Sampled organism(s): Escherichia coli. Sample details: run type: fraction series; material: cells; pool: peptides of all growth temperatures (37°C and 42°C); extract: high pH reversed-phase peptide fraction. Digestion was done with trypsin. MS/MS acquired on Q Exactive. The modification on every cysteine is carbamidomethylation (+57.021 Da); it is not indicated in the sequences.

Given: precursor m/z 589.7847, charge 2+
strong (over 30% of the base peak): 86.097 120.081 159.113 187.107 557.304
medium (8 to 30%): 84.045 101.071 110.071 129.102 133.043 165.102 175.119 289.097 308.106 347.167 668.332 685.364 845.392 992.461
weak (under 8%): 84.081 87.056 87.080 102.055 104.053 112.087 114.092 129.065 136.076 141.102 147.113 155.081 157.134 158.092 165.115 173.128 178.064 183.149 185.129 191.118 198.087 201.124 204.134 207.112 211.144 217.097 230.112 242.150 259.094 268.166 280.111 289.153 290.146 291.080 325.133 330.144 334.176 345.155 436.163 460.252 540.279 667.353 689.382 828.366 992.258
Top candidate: SVFCQPLGDR [confident, 99%]
Modified residues: only the fixed ones | Theoretical neutral mass: 1177.5550 Da | Matched intensity: 79% | Backbone bonds with an ion: 8 of 9 | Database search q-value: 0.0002 | Protein: Inorganic triphosphatase (ygiF, P30871) | Position in protein: 355-364 | Protein's organism: Escherichia coli | Residues whose order the peaks leave open: S1-V2
Interpreted peaks: 84.045 imm(Q-NH3), 86.097 imm(L/I), 101.071 imm(Q), 112.087 imm(R-NH3), 120.081 imm(F), 133.043 imm(C(cam)), 158.092 y1-NH3, 159.113 a2, 175.119 y1, 183.149 int(PL-CO), 187.107 b2, 211.144 int(PL), 268.166 int(PLG), 280.111 int(FC-CO), 289.097 int(CQ), 290.146 y2, 308.106 int(FC), 330.144 y3-NH3, 334.176 b3, 347.167 y3, 436.163 int(FCQ), 460.252 y4, 540.279 y5-NH3, 557.304 y5, 667.353 y6-H2O, 668.332 y6-NH3, 685.364 y6, 828.366 y7-NH3, 845.392 y7, 992.461 y8